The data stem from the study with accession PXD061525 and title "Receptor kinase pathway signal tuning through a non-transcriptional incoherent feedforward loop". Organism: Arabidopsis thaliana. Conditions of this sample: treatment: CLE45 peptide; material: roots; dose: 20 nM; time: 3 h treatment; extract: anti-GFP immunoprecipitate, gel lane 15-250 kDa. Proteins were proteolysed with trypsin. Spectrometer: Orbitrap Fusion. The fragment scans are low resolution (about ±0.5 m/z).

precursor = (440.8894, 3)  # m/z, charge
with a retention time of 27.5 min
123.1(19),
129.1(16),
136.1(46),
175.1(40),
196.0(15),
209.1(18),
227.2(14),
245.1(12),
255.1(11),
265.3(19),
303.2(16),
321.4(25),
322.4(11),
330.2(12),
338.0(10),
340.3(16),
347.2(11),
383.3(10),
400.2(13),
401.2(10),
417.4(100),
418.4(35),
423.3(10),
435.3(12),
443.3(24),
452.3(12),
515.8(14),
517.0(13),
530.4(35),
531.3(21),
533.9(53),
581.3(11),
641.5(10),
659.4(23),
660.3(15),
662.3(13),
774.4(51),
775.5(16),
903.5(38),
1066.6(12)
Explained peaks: 531.3 y4, 774.4 y6, 347.2 b3, 530.4 b9++, 129.1 y1-H2O, 245.1 y2-NH3, 265.3 b5-H2O++, 400.2 b4-H2O or y3-H2O, 443.3 b8-H2O++ or y7-H2O++, 452.3 y7++ or b8++, 903.5 y7 or b8, 775.5 y6 isotope
Putative peptide: M(ox)AKAEENLRDK
Confidence: 95%
Chemical formula: C53H93N17O20S
Calculated mass: 1319.6503 Da
Mass error: -3.0 ppm
Share of listed intensity explained: 31%
Bonds covered: 4 of 10
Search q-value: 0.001
Protein: Tropinone reductase homolog At2g29170 (At2g29170, Q9ZW04)
Protein positions: 1-11
Taxon: Arabidopsis thaliana
Neutral mass: 1319.646 Da